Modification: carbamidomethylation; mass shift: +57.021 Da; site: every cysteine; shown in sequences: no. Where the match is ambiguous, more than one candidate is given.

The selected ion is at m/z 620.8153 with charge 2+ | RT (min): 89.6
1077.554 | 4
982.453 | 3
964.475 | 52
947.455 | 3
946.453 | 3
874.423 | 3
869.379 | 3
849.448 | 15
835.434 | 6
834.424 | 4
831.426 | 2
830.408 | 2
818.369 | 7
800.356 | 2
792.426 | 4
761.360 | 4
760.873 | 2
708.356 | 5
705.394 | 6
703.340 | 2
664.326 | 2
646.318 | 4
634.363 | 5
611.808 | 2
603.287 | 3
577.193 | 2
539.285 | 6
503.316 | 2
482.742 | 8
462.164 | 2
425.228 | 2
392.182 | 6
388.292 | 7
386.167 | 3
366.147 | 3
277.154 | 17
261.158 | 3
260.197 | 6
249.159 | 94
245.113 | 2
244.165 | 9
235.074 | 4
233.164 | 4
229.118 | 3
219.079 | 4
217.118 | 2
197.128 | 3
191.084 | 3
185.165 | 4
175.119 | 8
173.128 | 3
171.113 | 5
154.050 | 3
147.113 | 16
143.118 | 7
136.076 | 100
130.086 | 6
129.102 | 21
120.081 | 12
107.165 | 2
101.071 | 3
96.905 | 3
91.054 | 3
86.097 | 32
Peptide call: YLDGSAMDKLK (0.99)
Calculated monoisotopic mass: 1239.6169 Da
Precursor mass error: -0.7 ppm
Share of listed intensity explained: 73%
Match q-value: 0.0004
Identified fragments: 86.097 (immonium L/I) | 129.102 (y(1)-H2O) | 130.086 (y(1)-NH3) | 136.076 (immonium Y) | 147.113 (y(1)) | 229.118 (LD internal) | 249.159 (a(2)) | 260.197 (y(2)) | 277.154 (b(2)) | 388.292 (y(3)) | 392.182 (b(3)) | 425.228 (y(8)++) | 482.742 (y(9)++) | 503.316 (y(4)) | 539.285 (y(10)++) | 611.808 (p-H2O++) | 634.363 (y(5)) | 705.394 (y(6)) | 792.426 (y(7)) | 849.448 (y(8)) | 947.455 (y(9)-NH3) | 964.475 (y(9)) | 1077.554 (y(10))

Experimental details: The digestion used trypsin. Measured on Q Exactive (HCD).